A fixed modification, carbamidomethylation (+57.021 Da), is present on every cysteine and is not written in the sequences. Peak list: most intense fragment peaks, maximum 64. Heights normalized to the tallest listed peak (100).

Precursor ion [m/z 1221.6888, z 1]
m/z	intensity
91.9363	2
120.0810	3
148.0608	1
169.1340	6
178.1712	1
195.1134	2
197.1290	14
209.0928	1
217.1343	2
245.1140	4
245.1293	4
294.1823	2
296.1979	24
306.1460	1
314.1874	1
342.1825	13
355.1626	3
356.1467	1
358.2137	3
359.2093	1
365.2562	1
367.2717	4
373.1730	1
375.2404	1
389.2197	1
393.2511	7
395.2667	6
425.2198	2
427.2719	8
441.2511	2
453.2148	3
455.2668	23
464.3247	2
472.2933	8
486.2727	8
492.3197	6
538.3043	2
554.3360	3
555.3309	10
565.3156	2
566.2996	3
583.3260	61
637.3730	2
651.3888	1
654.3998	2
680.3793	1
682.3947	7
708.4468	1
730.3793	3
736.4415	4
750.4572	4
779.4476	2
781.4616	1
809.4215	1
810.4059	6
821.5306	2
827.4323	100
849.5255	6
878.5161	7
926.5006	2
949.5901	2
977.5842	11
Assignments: y7+ = 827.4323, int. PPFLQ = 583.3260, b3+ = 296.1979, int. PPFL = 455.2668, b2+ = 197.1290, int. PPF = 342.1825, b9+ = 977.5842, int. PFLQ = 486.2727, int. VVPP = 393.2511, b8+ = 849.5255, b4+ = 395.2667, b5+ = 492.3197, a2+ = 169.1340, y7-NH3+ = 810.4059, y2+ = 245.1140, a4+ = 367.2717, b7+ = 736.4415, int. PF = 245.1293, int. PFL = 358.2137, y6+ = 730.3793, y3-H2O+ = 355.1626, immonium F = 120.0810, int. PF-CO = 217.1343, a5+ = 464.3247, int. VPP = 294.1823, y8+ = 926.5006, int. PP = 195.1134, a9+ = 949.5901, a8+ = 821.5306, int. VPPF = 441.2511, y7-H2O+ = 809.4215, int. PPFLQP = 680.3793, y3+ = 373.1730, y1+ = 148.0608, a7+ = 708.4468, int. FLQ = 389.2197
Candidate sequences:
#1 PVVVPPFLQPE | confident, 99%
PTMs: none
Formula: C60H92N12O15
Calculated monoisotopic mass: 1220.6805 Da
Matched intensity: 81%
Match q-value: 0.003
Protein's organism: Bos taurus
Observed mass: 1220.682 Da
Stretches of unproven order: P1-V2, P6-F7

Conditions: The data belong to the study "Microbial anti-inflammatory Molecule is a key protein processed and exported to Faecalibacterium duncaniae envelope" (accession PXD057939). The biological source of the sample is Faecalibacterium duncaniae. Supernatant peptides: Oasis HLB solid-phase extraction, 10 kDa filtrate. Envelope/cytoplasm fractions: short SDS-PAGE, in-gel trypsin digestion. Nano C18 RP LC, Orbitrap Fusion Lumos, positive mode, data-dependent HCD. Recorded for this sample: strain: A2-165; medium: BHIS-GAC (brain heart infusion, yeast extract, glucose, acetate, cysteine); material: culture supernatant; extract: Oasis HLB solid-phase extraction, 10 kDa filtrate (peptides); time: 25 h (late stationary phase). The peptides went into the measurement without being digested by a protease. Instrument: Orbitrap Fusion Lumos, HCD.